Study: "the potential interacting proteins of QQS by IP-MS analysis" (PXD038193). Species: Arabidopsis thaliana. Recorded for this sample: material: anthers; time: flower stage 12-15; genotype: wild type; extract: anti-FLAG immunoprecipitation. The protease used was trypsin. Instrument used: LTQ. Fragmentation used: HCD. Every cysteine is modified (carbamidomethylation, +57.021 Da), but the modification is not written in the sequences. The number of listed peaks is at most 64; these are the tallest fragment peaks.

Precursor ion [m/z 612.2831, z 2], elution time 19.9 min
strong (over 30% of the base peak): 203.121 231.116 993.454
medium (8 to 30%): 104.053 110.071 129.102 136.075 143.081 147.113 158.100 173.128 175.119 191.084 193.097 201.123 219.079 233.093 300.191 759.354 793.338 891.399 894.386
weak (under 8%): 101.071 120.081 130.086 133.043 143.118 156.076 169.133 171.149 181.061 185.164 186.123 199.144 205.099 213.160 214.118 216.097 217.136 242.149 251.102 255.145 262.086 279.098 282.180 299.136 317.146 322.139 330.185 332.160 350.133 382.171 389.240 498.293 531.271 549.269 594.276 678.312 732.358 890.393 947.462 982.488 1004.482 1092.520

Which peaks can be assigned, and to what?
  147.113 y(1) +K
  389.240 y(3) +LE
  549.269 y(4) +C
  678.312 y(5) +E
  793.338 y(6) +D
  894.386 y(7) +T
  993.454 y(8) +V
  1092.520 y(9) +V
  231.116 b(2) +MV
  330.185 b(3) +V
  129.102 y(1)-H2O
  130.086 y(1)-NH3
  203.121 a(2)
  171.149 int VV-CO
  173.128 int VT-CO
  199.144 int VV
  201.123 int VT
  282.180 int VVT-H2O
  300.191 int VVT
  104.053 M immonium
  133.043 C(cam) immonium

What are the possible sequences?
1. MVVTDECLEK - 99%

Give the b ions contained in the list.
b2 and b3.

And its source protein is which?
GRR1-like protein 1 (GRH1, Q9ZR12), residues 111 to 120.